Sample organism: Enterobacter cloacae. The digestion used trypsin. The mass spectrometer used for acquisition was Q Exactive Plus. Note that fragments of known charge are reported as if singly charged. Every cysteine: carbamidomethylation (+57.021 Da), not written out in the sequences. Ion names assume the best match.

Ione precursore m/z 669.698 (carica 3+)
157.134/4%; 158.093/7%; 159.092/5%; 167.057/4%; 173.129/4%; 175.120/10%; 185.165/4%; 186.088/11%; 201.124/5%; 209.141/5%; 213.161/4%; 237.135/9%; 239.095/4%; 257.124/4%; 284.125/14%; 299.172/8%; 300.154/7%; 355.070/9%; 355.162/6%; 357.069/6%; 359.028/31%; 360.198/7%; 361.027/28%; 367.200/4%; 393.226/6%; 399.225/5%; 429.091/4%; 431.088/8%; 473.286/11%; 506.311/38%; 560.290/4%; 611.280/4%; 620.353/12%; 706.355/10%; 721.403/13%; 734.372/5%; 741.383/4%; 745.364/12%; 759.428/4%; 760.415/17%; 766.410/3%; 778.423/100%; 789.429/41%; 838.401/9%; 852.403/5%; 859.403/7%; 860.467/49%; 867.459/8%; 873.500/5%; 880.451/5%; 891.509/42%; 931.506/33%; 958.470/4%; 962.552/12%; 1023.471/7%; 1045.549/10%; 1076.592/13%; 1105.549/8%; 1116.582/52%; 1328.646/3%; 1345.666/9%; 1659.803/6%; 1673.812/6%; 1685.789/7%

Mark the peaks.
158.09 -> y1-NH3; 175.12 -> y1; 185.17 -> internal VL-CO; 186.09 -> internal AN; 209.14 -> a2; 213.16 -> internal VL; 237.14 -> b2; 257.12 -> internal AAN; 284.13 -> internal PAD; 299.17 -> internal NAL; 355.16 -> internal PADA; 360.20 -> y3; 393.23 -> b4; 473.29 -> y4; 506.31 -> b5; 620.35 -> y5; 721.40 -> y6; 760.42 -> y7-H2O; 778.42 -> y7; 789.43 -> b8; 860.47 -> b9; 873.50 -> y8-H2O; 891.51 -> y8; 931.51 -> b10; 962.55 -> y9; 1045.55 -> b11; 1076.59 -> y10; 1116.58 -> b12

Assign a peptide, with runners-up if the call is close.
HVGVLPADAANALGTFINAR
Estimated confidence: 99%
Other contenders: none found

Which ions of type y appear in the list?
y1, y3, y4, y5, y6, y7, y8, y9 and y10.

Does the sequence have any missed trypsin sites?
Count: 0.

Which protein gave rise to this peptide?
UDP-N-acetylmuramate--L-alanyl-gamma-D-glutamyl-meso-2,6-diaminoheptandioate ligase (mpl, A0A7H8U9Q1), residues 293 to 312.

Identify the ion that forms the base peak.
That peak, m/z 778.423, is y7: the last 7 residues (GTFINAR), charge 1+.